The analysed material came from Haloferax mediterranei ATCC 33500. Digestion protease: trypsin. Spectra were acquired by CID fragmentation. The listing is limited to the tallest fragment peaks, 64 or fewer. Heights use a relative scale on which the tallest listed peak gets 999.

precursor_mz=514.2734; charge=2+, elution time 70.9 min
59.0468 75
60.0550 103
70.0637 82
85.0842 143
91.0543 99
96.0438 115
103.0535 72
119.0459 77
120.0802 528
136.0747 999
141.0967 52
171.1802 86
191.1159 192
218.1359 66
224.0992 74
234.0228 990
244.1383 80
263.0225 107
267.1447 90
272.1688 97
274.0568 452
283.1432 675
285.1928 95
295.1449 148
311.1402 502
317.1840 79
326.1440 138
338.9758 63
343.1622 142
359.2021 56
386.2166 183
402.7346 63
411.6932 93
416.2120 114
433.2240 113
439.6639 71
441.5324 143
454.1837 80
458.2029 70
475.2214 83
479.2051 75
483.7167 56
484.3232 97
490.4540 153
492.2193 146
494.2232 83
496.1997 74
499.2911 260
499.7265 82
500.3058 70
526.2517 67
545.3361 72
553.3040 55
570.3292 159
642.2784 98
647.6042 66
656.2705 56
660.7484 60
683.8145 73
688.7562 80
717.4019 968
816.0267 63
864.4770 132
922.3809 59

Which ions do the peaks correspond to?
272.17 -> y2 | 386.22 -> y3 | 499.29 -> y4 | 570.33 -> y5 | 717.40 -> y6 | 359.20 -> y6++ | 864.48 -> y7 | 311.14 -> b2 | 458.20 -> b3 | 553.30 -> y5-NH3 | 283.14 -> a2 | 70.06 -> immonium P | 120.08 -> immonium F | 136.07 -> immonium Y

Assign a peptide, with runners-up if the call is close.
YFFALNPR
How sure: 0.99

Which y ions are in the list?
y2, y3, y4, y5, y6 and y7.

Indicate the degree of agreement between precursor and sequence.
m/z calculated: 514.2716. Resulting error: +3.4 ppm.